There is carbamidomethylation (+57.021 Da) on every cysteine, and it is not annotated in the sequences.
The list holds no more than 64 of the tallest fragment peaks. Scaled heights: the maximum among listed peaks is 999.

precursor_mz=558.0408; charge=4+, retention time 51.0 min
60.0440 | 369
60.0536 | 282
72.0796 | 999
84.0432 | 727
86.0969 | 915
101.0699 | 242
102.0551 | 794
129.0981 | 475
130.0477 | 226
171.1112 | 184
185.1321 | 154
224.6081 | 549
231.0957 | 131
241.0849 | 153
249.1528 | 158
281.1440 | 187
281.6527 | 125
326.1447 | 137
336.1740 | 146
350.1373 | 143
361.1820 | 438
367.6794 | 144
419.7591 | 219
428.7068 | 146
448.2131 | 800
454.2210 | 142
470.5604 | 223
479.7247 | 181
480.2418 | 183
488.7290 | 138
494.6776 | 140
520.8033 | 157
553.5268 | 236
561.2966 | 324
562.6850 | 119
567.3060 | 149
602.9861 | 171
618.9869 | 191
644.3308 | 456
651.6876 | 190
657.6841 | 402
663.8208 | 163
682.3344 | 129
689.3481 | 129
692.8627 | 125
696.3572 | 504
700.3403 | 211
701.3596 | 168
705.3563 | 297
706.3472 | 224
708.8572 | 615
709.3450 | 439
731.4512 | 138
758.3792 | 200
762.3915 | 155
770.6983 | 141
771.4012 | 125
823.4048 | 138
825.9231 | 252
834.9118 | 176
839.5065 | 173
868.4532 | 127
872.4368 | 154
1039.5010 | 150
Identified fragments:
m/z 72.0796: immonium V
m/z 86.0969: immonium L/I
m/z 448.2131: y4
m/z 102.0551: a1
m/z 84.0432: immonium E-H2O
m/z 708.8572: y12^2+
m/z 224.6081: y4^2+
m/z 696.3572: b6-H2O
m/z 644.3308: y11^2+
m/z 361.1820: y3
m/z 657.6841: y17^3+
m/z 60.0440: immonium S
m/z 561.2966: y5
m/z 705.3563: b12-H2O^2+
m/z 825.9231: b14-H2O^2+
m/z 101.0699: immonium Q
m/z 553.5268: precursor-H2O^4+
m/z 700.3403: y12-NH3^2+
m/z 758.3792: y13^2+
m/z 834.9118: b14^2+
m/z 520.8033: y9-NH3^2+
m/z 762.3915: b13-NH3^2+
m/z 872.4368: y15^2+
m/z 241.0849: b2-H2O
m/z 1039.5010: b9-H2O
m/z 567.3060: b5-H2O
m/z 336.1740: y6-H2O^2+
m/z 231.0957: a2
m/z 689.3481: y6
First choice: EEVKVEVEDDRVLQISGER
Chance of being right: 99%
Elemental formula: C93H157N27O36
Calculated mass: 2228.1285 Da
Error: +2.5 ppm
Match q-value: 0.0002
Precursor neutral mass: 2228.134 Da
Stretches of unproven order: V3-K4, V5-E6, D9-L13, G17-R19

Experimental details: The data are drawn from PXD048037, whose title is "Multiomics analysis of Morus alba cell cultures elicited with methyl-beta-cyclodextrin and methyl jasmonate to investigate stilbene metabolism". The sample was obtained from Morus alba. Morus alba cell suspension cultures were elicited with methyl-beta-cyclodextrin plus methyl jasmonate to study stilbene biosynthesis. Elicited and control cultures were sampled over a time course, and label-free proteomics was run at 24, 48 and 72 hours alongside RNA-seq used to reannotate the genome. Sample conditions: material: suspension culture cells; extract: total protein, phenol extraction, tryptic digest; time: 24 h. Digestion enzyme: trypsin. Setup: 6550 iFunnel Q-TOF LC/MS, CID.